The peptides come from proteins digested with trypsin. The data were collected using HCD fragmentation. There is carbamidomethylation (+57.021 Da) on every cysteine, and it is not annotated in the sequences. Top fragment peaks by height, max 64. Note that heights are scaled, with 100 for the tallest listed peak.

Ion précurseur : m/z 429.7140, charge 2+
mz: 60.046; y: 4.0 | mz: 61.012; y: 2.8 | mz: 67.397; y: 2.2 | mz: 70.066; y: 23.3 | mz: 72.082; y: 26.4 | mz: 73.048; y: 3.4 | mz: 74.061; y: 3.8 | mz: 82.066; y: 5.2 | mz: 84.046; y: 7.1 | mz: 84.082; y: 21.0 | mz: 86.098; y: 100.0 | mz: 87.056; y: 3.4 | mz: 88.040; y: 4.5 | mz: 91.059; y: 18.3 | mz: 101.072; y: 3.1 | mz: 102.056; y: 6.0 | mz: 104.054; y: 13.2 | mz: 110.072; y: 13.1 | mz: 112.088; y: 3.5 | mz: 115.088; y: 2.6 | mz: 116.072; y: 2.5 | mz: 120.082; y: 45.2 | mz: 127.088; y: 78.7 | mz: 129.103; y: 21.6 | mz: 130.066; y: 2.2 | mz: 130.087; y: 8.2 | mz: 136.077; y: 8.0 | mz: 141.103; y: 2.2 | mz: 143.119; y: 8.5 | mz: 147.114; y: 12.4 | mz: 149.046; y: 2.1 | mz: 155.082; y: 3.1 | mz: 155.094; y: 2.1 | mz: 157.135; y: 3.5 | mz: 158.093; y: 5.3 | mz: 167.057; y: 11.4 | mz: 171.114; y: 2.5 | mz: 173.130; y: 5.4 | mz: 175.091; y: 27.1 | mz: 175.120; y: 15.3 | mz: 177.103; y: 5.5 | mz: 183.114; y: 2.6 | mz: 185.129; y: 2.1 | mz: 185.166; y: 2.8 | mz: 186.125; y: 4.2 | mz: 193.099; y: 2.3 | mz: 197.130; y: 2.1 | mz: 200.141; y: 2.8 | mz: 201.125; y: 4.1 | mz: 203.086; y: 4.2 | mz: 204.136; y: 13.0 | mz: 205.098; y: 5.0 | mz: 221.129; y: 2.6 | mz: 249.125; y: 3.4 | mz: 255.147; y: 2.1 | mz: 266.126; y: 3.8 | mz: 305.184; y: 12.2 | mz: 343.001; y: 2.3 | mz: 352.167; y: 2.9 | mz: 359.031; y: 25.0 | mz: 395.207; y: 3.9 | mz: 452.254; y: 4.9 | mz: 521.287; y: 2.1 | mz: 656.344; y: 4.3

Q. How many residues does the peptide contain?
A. 8 residues long.

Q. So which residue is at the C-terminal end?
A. K (lysine).

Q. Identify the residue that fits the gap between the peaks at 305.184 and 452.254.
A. Difference 147.070, in line with phenylalanine (F) (residue mass 147.068).

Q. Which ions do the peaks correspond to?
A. 147.114 = y1 +K | 204.136 = y2 +G | 305.184 = y3 +T | 452.254 = y4 +F | 656.344 = y6 +GF | 203.086 = b2 +AM | 129.103 = y1-18 | 130.087 = y1-17 | 186.125 = y2-18 | 175.091 = a2 | 352.167 = int(GFF) | 74.061 = T immonium | 84.082 = K-17 immonium | 104.054 = M immonium | 120.082 = F immonium

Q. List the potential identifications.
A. AMGFFTGK (confidence 99%)

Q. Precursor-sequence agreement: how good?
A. Taking 429.7126 as the calculated m/z, the error equals +3.4 ppm.

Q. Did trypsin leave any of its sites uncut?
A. No site was missed.

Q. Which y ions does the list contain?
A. y1, y2, y3, y4 and y6.